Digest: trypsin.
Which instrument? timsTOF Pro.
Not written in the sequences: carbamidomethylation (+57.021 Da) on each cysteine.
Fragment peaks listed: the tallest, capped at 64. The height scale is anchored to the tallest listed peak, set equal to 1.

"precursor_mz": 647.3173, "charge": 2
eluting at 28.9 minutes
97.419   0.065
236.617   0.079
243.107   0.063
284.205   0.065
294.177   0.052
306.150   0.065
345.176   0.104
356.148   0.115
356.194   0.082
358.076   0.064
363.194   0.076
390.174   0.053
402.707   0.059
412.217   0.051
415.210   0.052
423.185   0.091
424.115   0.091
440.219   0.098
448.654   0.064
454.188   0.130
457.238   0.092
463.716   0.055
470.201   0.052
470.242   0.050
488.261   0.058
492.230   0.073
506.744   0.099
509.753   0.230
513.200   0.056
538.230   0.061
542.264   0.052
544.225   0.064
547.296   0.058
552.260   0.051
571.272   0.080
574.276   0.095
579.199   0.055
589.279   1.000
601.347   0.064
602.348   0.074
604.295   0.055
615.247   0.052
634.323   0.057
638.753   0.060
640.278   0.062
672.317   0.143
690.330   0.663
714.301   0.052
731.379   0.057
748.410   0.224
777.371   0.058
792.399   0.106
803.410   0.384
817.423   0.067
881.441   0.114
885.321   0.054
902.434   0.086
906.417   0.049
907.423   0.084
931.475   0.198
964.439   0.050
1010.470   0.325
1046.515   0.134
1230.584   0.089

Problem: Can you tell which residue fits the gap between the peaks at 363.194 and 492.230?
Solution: Peak-to-peak difference 129.036; matches glutamate (E), residue mass 129.043.

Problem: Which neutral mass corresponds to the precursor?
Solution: The value is 1292.620 Da, the product of (m/z − 1.00728) and 2.

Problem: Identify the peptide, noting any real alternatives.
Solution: {"TFNQLTPEESK": "confident"}

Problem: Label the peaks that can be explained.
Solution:
y3 363.19
y4 492.23
y5 589.28
y6 690.33
y7 803.41
y8 931.48
y3-H2O 345.18
y5-H2O 571.27
y6-H2O 672.32
y8-H2O²⁺ 457.24
internal-PEE 356.15
internal-NQL 356.19
internal-FNQ 390.17

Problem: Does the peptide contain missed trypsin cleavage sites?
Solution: There are none.

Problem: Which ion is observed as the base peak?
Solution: The ion y5 gives the peak at m/z 589.279; it corresponds to the last 5 residues (PEESK), charge 1+.

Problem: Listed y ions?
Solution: y3, y4, y5, y6, y7 and y8.

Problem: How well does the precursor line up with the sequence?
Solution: The m/z calculates to 647.3197, so the error is -3.7 ppm.